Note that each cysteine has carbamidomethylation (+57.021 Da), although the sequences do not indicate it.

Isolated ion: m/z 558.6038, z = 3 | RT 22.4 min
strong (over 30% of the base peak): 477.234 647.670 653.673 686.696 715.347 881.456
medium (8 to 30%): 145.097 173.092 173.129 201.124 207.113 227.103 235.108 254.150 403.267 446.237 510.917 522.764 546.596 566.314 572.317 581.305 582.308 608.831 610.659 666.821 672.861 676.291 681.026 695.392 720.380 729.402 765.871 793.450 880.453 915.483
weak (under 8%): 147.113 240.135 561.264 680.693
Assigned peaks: y(4)+ at 446.24, y(5)+ at 561.26, y(6)+ at 676.29, y(12)++ at 666.82, y(13)++ at 715.35, y(13)+++ at 477.23, y(14)++ at 765.87, y(14)+++ at 510.92, b(2)-H2O+ at 227.10
Hits:
1) (+42.01)-TTPSRPGMKDDAAER 0.90
Mods: acetylation on the N-terminus
Formula: C67H112N22O26S
Theoretical neutral mass: 1672.7839 Da
Explained intensity: 26%
Bond coverage: 6 of 14
Precursor neutral mass: 1672.790 Da

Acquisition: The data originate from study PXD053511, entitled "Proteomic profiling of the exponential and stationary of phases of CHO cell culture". Sample species: Cricetulus griseus. The sample: strain: CHO-K1GS (non-antibody producing); material: cell pellet; medium: CD FortiCHO with 4 mM L-glutamine; treatment: cycloheximide before harvest; dose: 100 µg/ml for 5 min; time: 96 h (exponential phase). The peptides result from digestion with trypsin. Acquisition details: instrument Orbitrap Eclipse, fragmentation HCD.